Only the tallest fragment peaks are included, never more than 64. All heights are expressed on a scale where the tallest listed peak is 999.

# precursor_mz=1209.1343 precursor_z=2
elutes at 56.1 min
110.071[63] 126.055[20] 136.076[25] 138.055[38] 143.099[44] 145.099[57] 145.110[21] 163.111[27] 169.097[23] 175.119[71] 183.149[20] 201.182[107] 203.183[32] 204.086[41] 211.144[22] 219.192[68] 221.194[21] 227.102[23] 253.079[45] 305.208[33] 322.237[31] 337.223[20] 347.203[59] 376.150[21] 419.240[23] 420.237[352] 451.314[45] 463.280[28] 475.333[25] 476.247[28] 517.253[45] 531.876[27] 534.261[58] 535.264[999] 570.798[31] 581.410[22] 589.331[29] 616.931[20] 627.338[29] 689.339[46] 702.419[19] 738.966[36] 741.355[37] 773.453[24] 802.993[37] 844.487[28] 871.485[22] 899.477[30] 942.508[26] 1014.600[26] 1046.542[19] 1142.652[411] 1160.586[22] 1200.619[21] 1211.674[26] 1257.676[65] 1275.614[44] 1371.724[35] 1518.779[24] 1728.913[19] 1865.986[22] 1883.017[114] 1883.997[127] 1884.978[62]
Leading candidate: [iTRAQ8plex]-DDPGPLFNN[Deamidated]GAGIAALLETAR
How sure: very strong, 99%
Formula: C99[13C]7H169N28[15N]O35
Matched intensity: 65%
Cleavages seen: 15 of 20
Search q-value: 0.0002
Protein match: Peptidase M28 domain-containing protein (C7M84_012066, A0A423SZU1)
Position in protein: 118-138
Measured neutral mass: 2416.254 Da
Fragment assignments: {"175.119": "y1", "183.149": "int(PL-28)", "211.144": "int(PL)", "347.203": "y3", "420.237": "b1", "476.247": "y4", "517.253": "b2-18", "535.264": "b2", "589.331": "y5", "689.339": "b4", "702.419": "y6", "773.453": "y7", "844.487": "y8", "871.485": "a6", "899.477": "b6", "1014.600": "y10", "1046.542": "b7", "1142.652": "y12", "1160.586": "b8", "1200.619": "p-17^2", "1257.676": "y13", "1275.614": "b9", "1371.724": "y14", "1518.779": "y15", "1728.913": "y17", "1865.986": "y19-17", "1883.017": "y19"}

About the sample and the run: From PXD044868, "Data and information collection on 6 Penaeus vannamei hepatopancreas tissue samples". The sample was obtained from Penaeus vannamei. Recorded for this sample: material: hepatopancreas; treatment: white spot syndrome virus infection; time: 12 h post infection. Proteins were proteolysed with trypsin. These spectra were measured on Q Exactive HF.